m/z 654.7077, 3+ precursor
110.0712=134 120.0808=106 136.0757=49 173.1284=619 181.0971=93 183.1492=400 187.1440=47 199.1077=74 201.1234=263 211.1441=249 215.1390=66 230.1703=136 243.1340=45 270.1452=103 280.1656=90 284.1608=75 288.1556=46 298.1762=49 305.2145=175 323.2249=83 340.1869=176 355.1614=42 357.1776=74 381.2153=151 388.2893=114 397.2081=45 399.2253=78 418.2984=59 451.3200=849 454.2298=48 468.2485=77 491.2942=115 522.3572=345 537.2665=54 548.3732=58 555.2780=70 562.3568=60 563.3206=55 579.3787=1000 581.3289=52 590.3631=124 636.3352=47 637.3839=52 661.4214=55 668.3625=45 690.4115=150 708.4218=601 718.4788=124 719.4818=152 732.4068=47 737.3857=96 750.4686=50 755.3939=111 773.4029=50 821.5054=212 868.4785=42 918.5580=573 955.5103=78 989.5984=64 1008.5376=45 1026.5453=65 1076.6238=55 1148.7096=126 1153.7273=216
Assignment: SLSSPTVTLSAPLEGAK(tmtpro)
Posterior probability: 99%
Modifications: a TMTpro tag on K17
Molecular formula: C80[13C]7H149N19[15N]2O29
Monoisotopic mass: 1961.1006 Da
Mass error: +0.4 ppm
Share of listed intensity explained: 74%
Bonds covered: 11 of 16
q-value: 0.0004
Protein: HECT-type E3 ubiquitin transferase (Nedd4l, A0A0G2JUY1)
Order taken from the database: S1-L2, S4-T8
Fragment assignments:
110.0712=134[?] 120.0808=106[?] 136.0757=49[?] 173.1284=619[a2] 181.0971=93[internal PT-H2O] 183.1492=400[internal PL-CO] 187.1440=47[internal TL-CO] 199.1077=74[internal PT] 201.1234=263[b2] 211.1441=249[internal PL] 215.1390=66[internal TL] 230.1703=136[?] 243.1340=45[internal LE] 270.1452=103[b3-H2O] 280.1656=90[internal PTV-H2O] 284.1608=75[?] 288.1556=46[b3] 298.1762=49[internal PTV] 305.2145=175[cleaved tag] 323.2249=83[?] 340.1869=176[internal PLE] 355.1614=42[?] 357.1776=74[b4-H2O] 381.2153=151[?] 388.2893=114[?] 397.2081=45[internal PLEG] 399.2253=78[internal PTVT] 418.2984=59[?] 451.3200=849[y1] 454.2298=48[b5-H2O] 468.2485=77[internal PLEGA] 491.2942=115[?] 522.3572=345[y2] 537.2665=54[?] 548.3732=58[?] 555.2780=70[b6-H2O] 562.3568=60[y3-NH3] 563.3206=55[?] 579.3787=1000[y3] 581.3289=52[?] 590.3631=124[?] 636.3352=47[?] 637.3839=52[?] 661.4214=55[?] 668.3625=45[?] 690.4115=150[y4-H2O] 708.4218=601[y4] 718.4788=124[?] 719.4818=152[?] 732.4068=47[?] 737.3857=96[?] 750.4686=50[?] 755.3939=111[b8-H2O] 773.4029=50[b8] 821.5054=212[y5] 868.4785=42[b9-H2O] 918.5580=573[y6] 955.5103=78[b10-H2O] 989.5984=64[y7] 1008.5376=45[?] 1026.5453=65[b11-H2O] 1076.6238=55[y8] 1148.7096=126[?] 1153.7273=216[?]

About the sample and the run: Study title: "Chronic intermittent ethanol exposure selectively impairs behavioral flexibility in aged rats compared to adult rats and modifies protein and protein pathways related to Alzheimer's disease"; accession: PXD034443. The sample comes from Rattus norvegicus. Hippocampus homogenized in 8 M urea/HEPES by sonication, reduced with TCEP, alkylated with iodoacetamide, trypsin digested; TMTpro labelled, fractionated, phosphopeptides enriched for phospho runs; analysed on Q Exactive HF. Sample details: material: hippocampus; time: young adult (8 weeks old at start); tmt mix: ethanol gavage and water gavage rats; fraction: 23. For digestion, trypsin was used. Instrument | Q Exactive HF.